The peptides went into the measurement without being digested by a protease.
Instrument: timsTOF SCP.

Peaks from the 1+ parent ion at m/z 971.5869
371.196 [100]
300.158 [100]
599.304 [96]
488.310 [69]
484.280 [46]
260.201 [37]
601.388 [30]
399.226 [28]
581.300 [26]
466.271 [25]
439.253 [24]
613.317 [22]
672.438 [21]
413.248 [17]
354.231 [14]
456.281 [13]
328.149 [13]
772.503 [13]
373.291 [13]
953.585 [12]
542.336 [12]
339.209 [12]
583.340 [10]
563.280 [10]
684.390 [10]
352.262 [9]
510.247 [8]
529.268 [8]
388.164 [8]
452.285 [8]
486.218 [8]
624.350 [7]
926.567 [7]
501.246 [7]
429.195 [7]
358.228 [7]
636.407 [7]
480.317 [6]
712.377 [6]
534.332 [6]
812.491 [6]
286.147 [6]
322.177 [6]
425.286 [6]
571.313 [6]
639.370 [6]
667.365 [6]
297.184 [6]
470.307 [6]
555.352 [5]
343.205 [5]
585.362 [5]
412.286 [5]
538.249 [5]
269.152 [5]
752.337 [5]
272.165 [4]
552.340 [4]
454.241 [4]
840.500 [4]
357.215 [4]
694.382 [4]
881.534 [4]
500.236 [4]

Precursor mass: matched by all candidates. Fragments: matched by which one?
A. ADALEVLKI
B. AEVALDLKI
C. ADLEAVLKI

AEVALDLKI, candidate B. Ion types: b and y; matched: 8 for A, 11 for B and 9 for C.

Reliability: almost certain
Fragment annotation:
| m/z | ion |
|---|---|
| 260.201 | y_2 |
| 373.291 | y_3 |
| 488.310 | y_4 |
| 601.388 | y_5 |
| 672.438 | y_6 |
| 300.158 | b_3 |
| 371.196 | b_4 |
| 484.280 | b_5 |
| 599.304 | b_6 |
| 712.377 | b_7 |
| 840.500 | b_8 |
| 470.307 | y_4-H2O |
| 466.271 | b_5-H2O |
| 581.300 | b_6-H2O |
| 694.382 | b_7-H2O |
| 272.165 | a_3 |
| 343.205 | a_4 |
| 456.281 | a_5 |
| 571.313 | a_6 |
| 684.390 | a_7 |
| 812.491 | a_8 |
| 953.585 | parent-H2O |
| 357.215 | int DLK |
| 399.226 | int VALD |
| 413.248 | int EVAL |